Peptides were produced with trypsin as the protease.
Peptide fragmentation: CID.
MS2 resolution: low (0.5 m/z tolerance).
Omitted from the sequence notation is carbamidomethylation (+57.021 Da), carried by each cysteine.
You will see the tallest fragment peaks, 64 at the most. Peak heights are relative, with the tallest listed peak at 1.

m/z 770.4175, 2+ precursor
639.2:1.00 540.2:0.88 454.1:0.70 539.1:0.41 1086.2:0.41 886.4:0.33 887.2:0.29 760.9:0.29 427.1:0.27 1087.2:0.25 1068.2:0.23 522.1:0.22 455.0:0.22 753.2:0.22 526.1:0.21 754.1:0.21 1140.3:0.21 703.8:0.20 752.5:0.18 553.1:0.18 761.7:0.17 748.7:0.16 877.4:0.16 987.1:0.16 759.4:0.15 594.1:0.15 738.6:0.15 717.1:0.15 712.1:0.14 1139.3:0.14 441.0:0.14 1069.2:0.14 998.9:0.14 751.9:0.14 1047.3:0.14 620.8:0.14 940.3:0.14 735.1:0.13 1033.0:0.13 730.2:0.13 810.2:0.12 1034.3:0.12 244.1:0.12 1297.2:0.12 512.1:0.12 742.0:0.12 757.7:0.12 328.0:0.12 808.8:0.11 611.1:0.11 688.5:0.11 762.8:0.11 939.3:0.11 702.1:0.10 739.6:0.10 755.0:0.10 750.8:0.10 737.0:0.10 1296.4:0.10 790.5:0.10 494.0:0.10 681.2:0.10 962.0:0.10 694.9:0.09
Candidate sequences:
- ETAVSLEEQVPLPK - 99%
PTMs: none
Formula: C68H114N16O24
Calculated monoisotopic mass: 1538.8192 Da
Precursor error: +0.8 ppm
Cleavages seen: 7 of 13
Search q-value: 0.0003
Fragment ions:
639.2:1.00 [?] 540.2:0.88 [?] 454.1:0.70 [y4] 539.1:0.41 [?] 1086.2:0.41 [b10] 886.4:0.33 [?] 887.2:0.29 [?] 760.9:0.29 [?] 427.1:0.27 [?] 1087.2:0.25 [b10 isotope] 1068.2:0.23 [?] 522.1:0.22 [?] 455.0:0.22 [y4 isotope] 753.2:0.22 [?] 526.1:0.21 [?] 754.1:0.21 [?] 1140.3:0.21 [?] 703.8:0.20 [?] 752.5:0.18 [?] 553.1:0.18 [y5] 761.7:0.17 [?] 748.7:0.16 [?] 877.4:0.16 [?] 987.1:0.16 [b9] 759.4:0.15 [?] 594.1:0.15 [?] 738.6:0.15 [?] 717.1:0.15 [?] 712.1:0.14 [b7-18] 1139.3:0.14 [y10] 441.0:0.14 [?] 1069.2:0.14 [?] 998.9:0.14 [?] 751.9:0.14 [?] 1047.3:0.14 [?] 620.8:0.14 [?] 940.3:0.14 [?] 735.1:0.13 [?] 1033.0:0.13 [?] 730.2:0.13 [b7] 810.2:0.12 [y7] 1034.3:0.12 [?] 244.1:0.12 [y2] 1297.2:0.12 [?] 512.1:0.12 [?] 742.0:0.12 [?] 757.7:0.12 [?] 328.0:0.12 [?] 808.8:0.11 [?] 611.1:0.11 [?] 688.5:0.11 [?] 762.8:0.11 [?] 939.3:0.11 [y8] 702.1:0.10 [?] 739.6:0.10 [?] 755.0:0.10 [?] 750.8:0.10 [?] 737.0:0.10 [?] 1296.4:0.10 [b12] 790.5:0.10 [?] 494.0:0.10 [?] 681.2:0.10 [y6] 962.0:0.10 [?] 694.9:0.09 [?]